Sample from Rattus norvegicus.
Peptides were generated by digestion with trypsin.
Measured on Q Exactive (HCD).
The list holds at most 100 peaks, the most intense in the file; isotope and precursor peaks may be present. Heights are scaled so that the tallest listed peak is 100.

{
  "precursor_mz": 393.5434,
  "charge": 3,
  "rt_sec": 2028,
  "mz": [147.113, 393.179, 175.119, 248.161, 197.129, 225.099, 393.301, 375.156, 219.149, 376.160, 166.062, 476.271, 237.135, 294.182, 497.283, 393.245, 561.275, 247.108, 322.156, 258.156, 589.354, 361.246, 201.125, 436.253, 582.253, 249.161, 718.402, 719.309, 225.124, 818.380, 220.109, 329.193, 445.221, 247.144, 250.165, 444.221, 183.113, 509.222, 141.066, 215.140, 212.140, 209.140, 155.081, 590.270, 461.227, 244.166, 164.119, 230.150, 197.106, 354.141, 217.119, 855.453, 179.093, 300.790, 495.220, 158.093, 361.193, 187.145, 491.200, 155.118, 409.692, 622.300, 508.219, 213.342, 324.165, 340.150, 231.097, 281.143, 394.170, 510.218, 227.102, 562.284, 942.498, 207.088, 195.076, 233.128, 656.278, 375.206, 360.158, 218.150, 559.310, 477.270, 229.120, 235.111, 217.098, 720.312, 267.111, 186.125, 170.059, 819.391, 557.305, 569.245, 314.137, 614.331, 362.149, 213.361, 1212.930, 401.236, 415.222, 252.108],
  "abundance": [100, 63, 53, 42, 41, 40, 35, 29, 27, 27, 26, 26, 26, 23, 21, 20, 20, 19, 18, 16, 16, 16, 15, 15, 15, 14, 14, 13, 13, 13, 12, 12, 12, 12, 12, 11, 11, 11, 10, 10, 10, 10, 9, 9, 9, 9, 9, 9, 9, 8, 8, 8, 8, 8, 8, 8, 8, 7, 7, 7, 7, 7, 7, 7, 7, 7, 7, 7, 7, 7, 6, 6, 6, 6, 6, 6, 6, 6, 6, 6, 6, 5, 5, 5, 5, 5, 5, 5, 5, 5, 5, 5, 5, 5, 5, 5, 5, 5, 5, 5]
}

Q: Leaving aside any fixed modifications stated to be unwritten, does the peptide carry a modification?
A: No, none.

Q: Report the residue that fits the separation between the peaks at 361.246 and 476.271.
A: The gap is 115.025, which matches aspartate (D), residue mass 115.027.

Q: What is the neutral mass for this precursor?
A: 1177.608 Da, where the mass equals 3 times (m/z − 1.00728).

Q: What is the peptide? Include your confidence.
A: VHSHEIDLTK
Match confidence: 99%

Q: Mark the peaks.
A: 147.113 -> y1, 248.161 -> y2, 476.271 -> y4, 237.135 -> b2, 589.354 -> y5, 361.246 -> y3, 718.402 -> y6, 818.380 -> b7, 209.140 -> a2, 590.270 -> b5, 461.227 -> b4, 230.150 -> y2-H2O, 354.141 -> internal SHE, 855.453 -> y7, 495.220 -> internal HEID, 491.200 -> internal HSHE, 409.692 -> b7++, 324.165 -> b3, 942.498 -> y8, 477.270 -> y4 isotope

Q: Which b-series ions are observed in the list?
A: b2, b3, b4, b5 and b7.